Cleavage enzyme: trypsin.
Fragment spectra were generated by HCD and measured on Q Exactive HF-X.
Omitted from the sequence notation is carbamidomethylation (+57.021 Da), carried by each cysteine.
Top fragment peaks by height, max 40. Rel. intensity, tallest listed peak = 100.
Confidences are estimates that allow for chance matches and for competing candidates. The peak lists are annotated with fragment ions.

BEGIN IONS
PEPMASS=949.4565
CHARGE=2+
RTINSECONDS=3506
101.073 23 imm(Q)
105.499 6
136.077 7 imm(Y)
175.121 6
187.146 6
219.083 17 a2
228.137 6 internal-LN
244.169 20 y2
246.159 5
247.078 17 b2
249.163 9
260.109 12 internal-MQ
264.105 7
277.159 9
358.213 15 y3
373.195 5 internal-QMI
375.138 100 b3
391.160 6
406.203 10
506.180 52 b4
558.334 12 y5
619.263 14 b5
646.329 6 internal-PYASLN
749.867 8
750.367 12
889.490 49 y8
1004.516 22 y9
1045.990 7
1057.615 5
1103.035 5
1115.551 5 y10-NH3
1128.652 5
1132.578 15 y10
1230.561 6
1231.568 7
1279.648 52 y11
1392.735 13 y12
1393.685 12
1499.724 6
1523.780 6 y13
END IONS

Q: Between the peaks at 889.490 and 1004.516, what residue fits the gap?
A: A gap of 115.026 fits aspartate (D), residue mass 115.027.

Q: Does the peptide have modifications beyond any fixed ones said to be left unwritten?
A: Nope.

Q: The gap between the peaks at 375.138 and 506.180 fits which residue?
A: A residue mass of 131.040, that of methionine (M), matches the observed gap of 131.042.

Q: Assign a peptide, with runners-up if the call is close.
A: DMQMIFQDPYASLNPK
Certainty: 99%

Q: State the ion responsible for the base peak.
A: The peak at m/z 375.138 comes from b3, that is, the first 3 residues (DMQ), charge 1+.